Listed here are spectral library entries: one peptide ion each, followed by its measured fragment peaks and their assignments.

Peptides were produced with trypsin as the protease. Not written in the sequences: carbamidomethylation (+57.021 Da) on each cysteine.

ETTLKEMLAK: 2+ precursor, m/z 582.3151
213.084|1 b2-H2O
231.090|1
296.118|5
296.130|1
298.172|1
314.128|3 b3-H2O
332.138|1 b3
352.186|2
371.225|1 internal LKE
372.160|2
416.750|1 y7 2+
445.203|1
449.260|1
453.736|1
462.272|2 y4
472.266|2
472.291|1
473.742|1 b8 2+
502.267|2 internal LKEM
508.787|2 y9-H2O 2+
509.297|2
517.809|2
522.789|1
542.289|1
560.293|1
564.302|5
573.375|1
591.311|8 y5
601.290|1
603.309|4
630.306|1
662.371|1
684.351|5 b6-H2O
686.390|1
701.409|1
702.361|1 b6
703.366|4
705.364|1
716.377|2
719.406|19 y6
732.376|1
755.383|1
759.416|1
787.426|2
815.397|5 b7-H2O
832.489|11 y7
833.405|5 b7
833.516|2
903.424|4
933.535|15 y8
946.480|4 b8
972.569|3
989.518|1
1034.581|7 y9
1110.575|2
1145.609|40
1163.624|100 parent
Est. probability: 0.99

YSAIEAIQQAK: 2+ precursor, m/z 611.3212
201.120|20 y2-NH3
241.095|13
262.144|17
277.124|12
301.181|9
304.120|20 b3-H2O
323.135|10
328.181|11
343.213|18
346.200|11 y3
356.165|10
365.178|11
380.636|20
389.182|11
407.226|14 a4
435.217|10 b4
441.190|12
445.194|10
445.257|10
456.245|9
456.262|12
459.264|9
474.261|40 y4
480.275|19
485.236|12
486.272|20 y9 2+
489.262|10
525.181|9
525.235|9
548.230|11
553.755|12
554.261|26
554.762|42
570.293|11
577.337|9
587.344|25 y5
588.340|17
601.504|10
602.274|14
602.302|16
602.328|9
603.807|12
624.279|10
626.340|15
637.297|10
652.315|19
657.271|15
658.382|56 y6
701.327|13
753.341|9
764.344|9
769.414|9 y7-H2O
787.423|100 y7
789.435|12
795.445|12
824.410|10
833.456|10
881.418|17
900.504|12 y8
905.434|32
971.545|36 y9
995.483|12
995.514|13
1220.585|56
Est. probability: 0.99